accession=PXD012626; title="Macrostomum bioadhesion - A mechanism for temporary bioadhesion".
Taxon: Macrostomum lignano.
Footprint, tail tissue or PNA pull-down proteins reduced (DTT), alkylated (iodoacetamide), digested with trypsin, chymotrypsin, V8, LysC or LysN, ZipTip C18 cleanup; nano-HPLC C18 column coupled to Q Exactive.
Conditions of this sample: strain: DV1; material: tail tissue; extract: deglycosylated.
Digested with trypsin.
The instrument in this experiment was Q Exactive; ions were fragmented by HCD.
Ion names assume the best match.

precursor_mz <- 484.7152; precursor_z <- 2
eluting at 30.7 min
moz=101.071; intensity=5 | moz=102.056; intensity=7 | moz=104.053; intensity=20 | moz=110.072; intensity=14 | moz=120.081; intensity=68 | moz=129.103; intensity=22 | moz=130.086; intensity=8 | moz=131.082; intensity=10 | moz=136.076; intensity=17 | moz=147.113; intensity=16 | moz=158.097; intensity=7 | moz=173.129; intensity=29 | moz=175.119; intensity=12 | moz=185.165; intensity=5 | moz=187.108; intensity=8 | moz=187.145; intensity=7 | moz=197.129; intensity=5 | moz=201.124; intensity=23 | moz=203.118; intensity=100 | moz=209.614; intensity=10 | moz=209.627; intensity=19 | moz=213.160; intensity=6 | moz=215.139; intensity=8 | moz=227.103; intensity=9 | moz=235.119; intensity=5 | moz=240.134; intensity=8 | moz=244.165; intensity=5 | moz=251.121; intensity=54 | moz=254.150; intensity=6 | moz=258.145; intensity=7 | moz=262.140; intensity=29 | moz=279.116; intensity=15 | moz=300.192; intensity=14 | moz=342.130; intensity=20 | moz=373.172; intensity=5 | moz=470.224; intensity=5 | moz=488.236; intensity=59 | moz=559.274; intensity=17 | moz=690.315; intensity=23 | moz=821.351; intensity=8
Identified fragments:
Imm-E 102.056
Imm-M 104.053
Imm-F 120.081
y1-H2O 129.103
y1-NH3 130.086
y1 147.113
internal PE 227.103
a2 251.121
y2 262.140
b2 279.116
internal PED 342.130
y3-H2O 373.172
y4-H2O 470.224
y4 488.236
y5 559.274
y6 690.315
y7 821.351
Best hit: FMMAPEDK
Est. probability: 99%
Mods: none | Formula: C42H65N9O13S2 | Precursor error: +1.6 ppm | Explained intensity: 54% | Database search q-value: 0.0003 | Precursor neutral mass: 967.416 Da